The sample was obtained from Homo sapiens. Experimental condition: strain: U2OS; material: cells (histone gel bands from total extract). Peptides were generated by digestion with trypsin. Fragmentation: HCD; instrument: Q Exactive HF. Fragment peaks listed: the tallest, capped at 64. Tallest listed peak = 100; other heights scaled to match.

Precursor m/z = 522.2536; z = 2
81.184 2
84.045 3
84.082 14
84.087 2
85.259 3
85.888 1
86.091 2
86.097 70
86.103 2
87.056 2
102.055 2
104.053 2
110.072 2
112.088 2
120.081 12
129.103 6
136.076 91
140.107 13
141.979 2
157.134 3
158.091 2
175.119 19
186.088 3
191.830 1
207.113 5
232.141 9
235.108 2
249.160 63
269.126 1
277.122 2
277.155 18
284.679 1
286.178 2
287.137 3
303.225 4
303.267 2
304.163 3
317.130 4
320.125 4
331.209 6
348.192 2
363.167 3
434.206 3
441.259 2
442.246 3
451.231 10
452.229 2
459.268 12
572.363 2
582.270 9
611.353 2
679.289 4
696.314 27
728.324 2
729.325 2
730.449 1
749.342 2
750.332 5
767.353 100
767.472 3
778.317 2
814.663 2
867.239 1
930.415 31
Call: LYANMFER
Match confidence: 0.99
Other candidates: nothing close
Calculated monoisotopic mass: 1042.4906 Da | Precursor mass error: +2.0 ppm | Intensity explained: 80% | Backbone bonds with an ion: 7 of 7 | From protein: Peptidyl-prolyl cis-trans isomerase FKBP4 (FKBP4, Q02790) | Position in protein: 410-417 | Organism: Homo sapiens | Neutral mass: 1042.493 Da
Annotation:
ion	m/z
E-H2O immonium	84.045
L/I immonium	86.097
N immonium	87.056
E immonium	102.055
M immonium	104.053
R-NH3 immonium	112.088
F immonium	120.081
Y immonium	136.076
y1-NH3	158.091
y1	175.119
internal AN	186.088
internal YA-CO	207.113
internal YA	235.108
a2	249.160
b2	277.155
y2-NH3	287.137
y2	304.163
internal ANM	317.130
b3	348.192
y3-NH3	434.206
y3	451.231
y4	582.270
y5-NH3	679.289
y5	696.314
y6-H2O	749.342
y6-NH3	750.332
y6	767.353
y7	930.415